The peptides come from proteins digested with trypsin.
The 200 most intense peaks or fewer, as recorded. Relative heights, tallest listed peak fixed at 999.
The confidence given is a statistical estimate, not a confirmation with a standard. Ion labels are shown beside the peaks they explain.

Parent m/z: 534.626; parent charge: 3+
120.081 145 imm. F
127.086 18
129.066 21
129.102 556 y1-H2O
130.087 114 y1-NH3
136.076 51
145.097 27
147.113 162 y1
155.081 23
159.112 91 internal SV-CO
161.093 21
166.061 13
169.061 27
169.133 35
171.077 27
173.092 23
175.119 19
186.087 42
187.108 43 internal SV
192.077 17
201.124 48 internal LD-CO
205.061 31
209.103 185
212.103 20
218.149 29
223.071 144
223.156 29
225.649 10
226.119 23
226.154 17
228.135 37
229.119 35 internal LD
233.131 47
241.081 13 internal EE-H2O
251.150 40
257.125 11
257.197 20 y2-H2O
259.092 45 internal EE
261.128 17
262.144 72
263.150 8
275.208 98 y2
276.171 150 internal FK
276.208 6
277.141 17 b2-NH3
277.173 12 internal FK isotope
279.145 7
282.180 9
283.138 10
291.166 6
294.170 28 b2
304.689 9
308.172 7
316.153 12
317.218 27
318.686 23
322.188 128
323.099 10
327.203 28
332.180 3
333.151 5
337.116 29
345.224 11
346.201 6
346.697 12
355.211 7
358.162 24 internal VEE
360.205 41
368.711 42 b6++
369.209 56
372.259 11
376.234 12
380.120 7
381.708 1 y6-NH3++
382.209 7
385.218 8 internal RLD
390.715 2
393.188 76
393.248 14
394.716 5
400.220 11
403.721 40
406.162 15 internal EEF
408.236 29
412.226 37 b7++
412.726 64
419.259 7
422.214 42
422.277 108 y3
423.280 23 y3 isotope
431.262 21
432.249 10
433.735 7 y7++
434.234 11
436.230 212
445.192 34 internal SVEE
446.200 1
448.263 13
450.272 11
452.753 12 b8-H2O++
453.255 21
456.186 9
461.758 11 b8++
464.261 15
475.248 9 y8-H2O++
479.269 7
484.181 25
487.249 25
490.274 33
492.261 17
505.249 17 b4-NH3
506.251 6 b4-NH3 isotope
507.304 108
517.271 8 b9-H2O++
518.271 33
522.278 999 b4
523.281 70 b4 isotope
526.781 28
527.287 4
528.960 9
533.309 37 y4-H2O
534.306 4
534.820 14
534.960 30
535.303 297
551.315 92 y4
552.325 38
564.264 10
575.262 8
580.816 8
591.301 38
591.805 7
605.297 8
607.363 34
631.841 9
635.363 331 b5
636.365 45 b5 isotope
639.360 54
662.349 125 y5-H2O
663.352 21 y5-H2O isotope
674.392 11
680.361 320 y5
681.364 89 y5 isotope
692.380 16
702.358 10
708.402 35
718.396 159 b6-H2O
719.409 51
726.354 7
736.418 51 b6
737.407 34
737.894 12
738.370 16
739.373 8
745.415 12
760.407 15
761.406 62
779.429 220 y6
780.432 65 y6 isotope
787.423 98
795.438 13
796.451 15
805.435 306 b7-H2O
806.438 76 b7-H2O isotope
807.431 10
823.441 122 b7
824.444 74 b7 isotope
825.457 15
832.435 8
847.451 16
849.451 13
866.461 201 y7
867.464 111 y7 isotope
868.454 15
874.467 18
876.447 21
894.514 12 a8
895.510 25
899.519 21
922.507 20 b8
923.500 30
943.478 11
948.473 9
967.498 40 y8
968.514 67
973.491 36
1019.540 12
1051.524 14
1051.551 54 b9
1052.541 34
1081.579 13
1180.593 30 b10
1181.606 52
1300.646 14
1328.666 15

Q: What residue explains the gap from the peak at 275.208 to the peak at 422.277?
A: Gap 147.069: phenylalanine (F), residue mass 147.068.

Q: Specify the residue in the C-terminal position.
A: Lysine, i.e. K.

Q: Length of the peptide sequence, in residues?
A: Residue count: 13.

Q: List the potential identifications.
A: HRLDITSVEEFKK, secure

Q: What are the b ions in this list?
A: b2, b4, b5, b6, b7, b8, b9 and b10.